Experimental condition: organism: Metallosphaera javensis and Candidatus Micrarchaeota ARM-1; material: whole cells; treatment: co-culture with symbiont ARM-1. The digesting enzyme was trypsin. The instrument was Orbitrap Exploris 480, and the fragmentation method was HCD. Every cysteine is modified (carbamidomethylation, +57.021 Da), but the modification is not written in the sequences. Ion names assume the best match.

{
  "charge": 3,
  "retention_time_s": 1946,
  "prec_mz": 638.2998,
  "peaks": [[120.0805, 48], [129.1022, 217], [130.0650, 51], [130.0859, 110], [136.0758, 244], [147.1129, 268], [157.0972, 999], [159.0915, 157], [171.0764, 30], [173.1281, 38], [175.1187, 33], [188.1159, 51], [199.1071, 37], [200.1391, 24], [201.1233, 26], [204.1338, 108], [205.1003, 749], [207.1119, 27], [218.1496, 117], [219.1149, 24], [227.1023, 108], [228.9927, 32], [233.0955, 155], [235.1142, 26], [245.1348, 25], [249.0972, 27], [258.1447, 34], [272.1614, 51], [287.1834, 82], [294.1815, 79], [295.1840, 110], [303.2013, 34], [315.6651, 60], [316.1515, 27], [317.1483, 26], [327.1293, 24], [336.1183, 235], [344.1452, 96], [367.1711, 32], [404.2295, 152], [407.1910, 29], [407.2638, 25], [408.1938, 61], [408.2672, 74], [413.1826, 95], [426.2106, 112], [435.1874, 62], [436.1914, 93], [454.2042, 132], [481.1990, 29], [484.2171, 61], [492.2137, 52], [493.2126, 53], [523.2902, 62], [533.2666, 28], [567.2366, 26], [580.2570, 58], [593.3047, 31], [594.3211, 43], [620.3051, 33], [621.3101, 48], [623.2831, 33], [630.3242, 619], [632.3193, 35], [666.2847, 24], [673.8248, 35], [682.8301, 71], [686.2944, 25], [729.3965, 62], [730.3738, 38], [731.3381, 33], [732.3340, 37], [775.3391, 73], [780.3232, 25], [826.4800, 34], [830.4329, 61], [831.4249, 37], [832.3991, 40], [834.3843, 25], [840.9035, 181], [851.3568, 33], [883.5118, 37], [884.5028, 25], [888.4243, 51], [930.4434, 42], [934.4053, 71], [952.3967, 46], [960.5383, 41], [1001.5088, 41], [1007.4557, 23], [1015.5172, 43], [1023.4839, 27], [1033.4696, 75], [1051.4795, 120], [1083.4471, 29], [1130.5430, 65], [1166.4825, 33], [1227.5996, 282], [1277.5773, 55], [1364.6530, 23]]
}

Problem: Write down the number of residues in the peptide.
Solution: Its length is 17 residues.

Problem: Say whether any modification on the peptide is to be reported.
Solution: None.

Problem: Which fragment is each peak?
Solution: 129.1022 y1-H2O | 130.0859 y1-NH3 | 147.1129 y1 | 159.0915 imm(W) | 200.1391 y2-H2O | 201.1233 y2-NH3 | 205.1003 a2 | 218.1496 y2 | 233.0955 b2 | 272.1614 int ATV | 315.6651 y5++ | 327.1293 int PDN | 367.1711 int TQH | 404.2295 y3 | 413.1826 int PEW | 454.2042 int STQH | 484.2171 int PEWA | 533.2666 y4 | 630.3242 y5 | 673.8248 y12-H2O++ | 682.8301 y12++ | 686.2944 b6 | 729.3965 y6 | 830.4329 y7 | 832.3991 y15-NH3++ | 840.9035 y15++ | 1015.5172 y9 | 1083.4471 b10 | 1130.5430 y10 | 1166.4825 b11-H2O | 1227.5996 y11 | 1364.6530 y12

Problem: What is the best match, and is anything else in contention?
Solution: TMSTQHPDNATVPEWAK - confident, 99%

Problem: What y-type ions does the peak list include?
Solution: y1, y2, y3, y4, y5, y6, y7, y9, y10, y11, y12 and y15.

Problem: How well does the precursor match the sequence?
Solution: The computed m/z is 638.3001; the error is therefore -0.5 ppm.